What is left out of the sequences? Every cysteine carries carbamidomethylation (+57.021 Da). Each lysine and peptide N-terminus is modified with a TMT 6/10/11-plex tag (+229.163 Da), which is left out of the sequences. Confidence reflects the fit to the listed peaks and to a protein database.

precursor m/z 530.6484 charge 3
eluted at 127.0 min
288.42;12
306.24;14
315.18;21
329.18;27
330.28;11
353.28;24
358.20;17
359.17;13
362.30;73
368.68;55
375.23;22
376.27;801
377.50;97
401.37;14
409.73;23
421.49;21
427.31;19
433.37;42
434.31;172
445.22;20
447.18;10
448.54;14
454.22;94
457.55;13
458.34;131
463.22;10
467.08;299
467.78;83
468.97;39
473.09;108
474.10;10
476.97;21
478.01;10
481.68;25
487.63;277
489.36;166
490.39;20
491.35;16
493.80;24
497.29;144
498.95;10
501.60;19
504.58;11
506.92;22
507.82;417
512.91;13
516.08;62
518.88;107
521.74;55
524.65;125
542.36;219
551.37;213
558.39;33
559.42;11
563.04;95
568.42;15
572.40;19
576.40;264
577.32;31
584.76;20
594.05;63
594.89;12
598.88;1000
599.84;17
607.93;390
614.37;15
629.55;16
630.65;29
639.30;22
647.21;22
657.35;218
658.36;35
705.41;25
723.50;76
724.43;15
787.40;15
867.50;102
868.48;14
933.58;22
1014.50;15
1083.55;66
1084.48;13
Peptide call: ENPSPLFSIK (secure, 99%)
Chemical formula: C68[13C]8H122N14[15N]2O20; Theoretical neutral mass: 1588.9230 Da; Mass error: +0.2 ppm; Matched intensity: 72%; Cleavages seen: 5 of 9; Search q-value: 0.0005; From protein: PHD and RING finger domain-containing protein 1 (PHRF1, Q9P1Y6); Residues: 811-820; Stretches of unproven order: E1-S4, P5-L6
Fragment ions:
- y1, 376.27
- y2, 489.36
- y3, 576.40
- y4, 723.50
- y4^2, 362.30
- y6, 933.58
- y6^2, 467.08
- b4, 657.35
- b6, 867.50
- b6^2, 434.31
- b7^2, 507.82
- b8^2, 551.37
- b9^2, 607.93
- y3-H2O, 558.39
- y4-H2O, 705.41
- y6-H2O^2, 458.34
- b4-H2O, 639.30
- b5-H2O^2, 368.68
- b8-H2O, 1083.55
- b9-H2O^2, 598.88
- a3 or b8-H2O^2, 542.36
- prec-H2O^3, 524.65
- y2 isotope, 490.39
- y3-H2O isotope, 559.42
- y3 isotope, 577.32
- b4 isotope, 658.36
- y4 isotope, 724.43
- b6 isotope, 868.48
- b8-H2O isotope, 1084.48

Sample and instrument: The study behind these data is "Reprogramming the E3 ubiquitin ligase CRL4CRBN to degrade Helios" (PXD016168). Sample organism: Homo sapiens. Conditions of this sample: run type: fraction series; strain: Jurkat; material: cells; health: T-cell acute lymphoblastic leukemia cell line; time: 4 hours; tmt channels: vehicle (DMSO) x3, ALV1 1 µM, ALV2 1 µM; fraction: 2. enzyme=trypsin. The instrument was Orbitrap Fusion Lumos, and the fragmentation method was CID. MS2 resolution: low (0.5 m/z tolerance).